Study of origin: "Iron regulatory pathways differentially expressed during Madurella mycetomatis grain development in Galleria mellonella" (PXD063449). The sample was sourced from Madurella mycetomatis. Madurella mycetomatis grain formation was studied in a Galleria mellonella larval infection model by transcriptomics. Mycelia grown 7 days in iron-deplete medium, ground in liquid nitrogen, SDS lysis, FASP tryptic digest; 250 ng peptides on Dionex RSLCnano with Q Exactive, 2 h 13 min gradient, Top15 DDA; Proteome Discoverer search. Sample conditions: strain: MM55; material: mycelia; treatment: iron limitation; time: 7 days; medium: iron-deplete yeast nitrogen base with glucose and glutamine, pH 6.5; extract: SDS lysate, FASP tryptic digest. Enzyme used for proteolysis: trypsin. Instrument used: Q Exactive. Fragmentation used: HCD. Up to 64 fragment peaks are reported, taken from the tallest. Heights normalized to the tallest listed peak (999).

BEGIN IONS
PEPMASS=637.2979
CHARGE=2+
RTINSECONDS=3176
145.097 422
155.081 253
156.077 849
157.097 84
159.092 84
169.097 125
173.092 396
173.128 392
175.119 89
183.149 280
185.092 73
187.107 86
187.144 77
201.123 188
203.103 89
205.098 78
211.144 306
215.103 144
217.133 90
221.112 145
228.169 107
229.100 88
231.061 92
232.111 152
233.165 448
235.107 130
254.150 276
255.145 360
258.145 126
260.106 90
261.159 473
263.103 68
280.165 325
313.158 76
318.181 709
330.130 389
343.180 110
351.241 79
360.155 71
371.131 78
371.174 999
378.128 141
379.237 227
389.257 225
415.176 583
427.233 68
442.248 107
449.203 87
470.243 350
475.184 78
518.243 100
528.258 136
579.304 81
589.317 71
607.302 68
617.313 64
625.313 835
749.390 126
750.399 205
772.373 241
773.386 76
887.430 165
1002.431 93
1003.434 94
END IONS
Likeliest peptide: ATVDDFPLC[+57.0215]VH
Probability correct: 0.99
Molecular formula: C56H84N14O18S
Theoretical neutral mass: 1272.5809 Da
Share of listed intensity explained: 49%
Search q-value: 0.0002
Protein match: Uncharacterized protein (MMYC01_205611, A0A175W0T9)
Position in protein: 41-51
Neutral mass: 1272.581 Da
Specificity: one end was not made by the enzyme
Order not fixed by the main ion series: A1-T2
Ion assignments:
145.097,a2
155.081,b2-H2O
156.077,y1
173.092,b2
254.150,b3-H2O
255.145,y2
313.158,y5++
330.130,internal VDD
360.155,internal DFP
371.174,internal PLC[+57.0215]
378.128,internal DDF
415.176,y3
470.243,internal PLC[+57.0215]V
475.184,internal DDFP
518.243,internal FPLC[+57.0215]
528.258,y4
625.313,y5
772.373,y6
1002.431,y8
1003.434,y8 13C